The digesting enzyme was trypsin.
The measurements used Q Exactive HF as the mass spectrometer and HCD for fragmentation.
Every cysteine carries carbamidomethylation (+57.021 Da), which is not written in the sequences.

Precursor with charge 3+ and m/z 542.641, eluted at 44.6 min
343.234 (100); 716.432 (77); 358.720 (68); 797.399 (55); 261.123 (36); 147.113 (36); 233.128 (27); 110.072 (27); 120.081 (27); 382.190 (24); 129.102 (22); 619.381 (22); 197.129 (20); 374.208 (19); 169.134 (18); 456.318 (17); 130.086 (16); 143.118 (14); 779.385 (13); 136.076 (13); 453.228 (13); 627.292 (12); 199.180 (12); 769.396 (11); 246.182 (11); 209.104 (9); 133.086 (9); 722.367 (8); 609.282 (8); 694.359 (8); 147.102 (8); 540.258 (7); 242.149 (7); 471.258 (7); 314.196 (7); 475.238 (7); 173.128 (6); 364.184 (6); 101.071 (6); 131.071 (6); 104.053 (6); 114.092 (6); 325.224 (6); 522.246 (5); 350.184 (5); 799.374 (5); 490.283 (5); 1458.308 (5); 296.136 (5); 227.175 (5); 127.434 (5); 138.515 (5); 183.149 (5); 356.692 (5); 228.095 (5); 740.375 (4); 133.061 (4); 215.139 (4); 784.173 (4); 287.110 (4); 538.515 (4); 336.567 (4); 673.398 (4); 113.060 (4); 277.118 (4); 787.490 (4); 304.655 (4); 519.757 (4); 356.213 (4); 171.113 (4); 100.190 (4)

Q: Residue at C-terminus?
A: Lysine, K.

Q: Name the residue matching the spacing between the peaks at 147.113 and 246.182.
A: The peaks are 99.069 apart, matching valine (V) with residue mass 99.068.

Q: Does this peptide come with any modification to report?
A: The answer is no.

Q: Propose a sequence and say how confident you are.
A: MLHASSLGLPYLPVK
Probability: 99%
Alternative assignments: none close

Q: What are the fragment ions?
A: 343.234 is y3, 716.432 is y6, 358.720 is y6^2, 797.399 is b8, 261.123 is int(PY), 147.113 is y1, 233.128 is int(PY-28), 110.072 is imm H, 382.190 is b3, 129.102 is y1-18, 619.381 is y5, 197.129 is int(PV), 374.208 is int(LPY), 169.134 is int(PV-28), 456.318 is y4, 130.086 is y1-17, 143.118 is int(LG-28), 779.385 is b8-18, 136.076 is imm Y, 453.228 is b4, 627.292 is b6, 246.182 is y2, 209.104 is int(HA), 722.367 is b7-18, 609.282 is b6-18, 540.258 is b5, 471.258 is int(PYLP), 364.184 is b3-18, 104.053 is imm M, 325.224 is y3-18, 522.246 is b5-18, 296.136 is int(HAS), 740.375 is b7, 171.113 is int(LG)

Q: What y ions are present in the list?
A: y1, y2, y3, y4, y5 and y6.

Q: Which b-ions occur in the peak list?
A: b3, b4, b5, b6, b7 and b8.

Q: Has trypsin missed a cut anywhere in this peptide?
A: Missed cleavages: none.

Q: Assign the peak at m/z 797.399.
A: For m/z 797.399, the assignment is b8: the first 8 residues (MLHASSLG), charge 1+.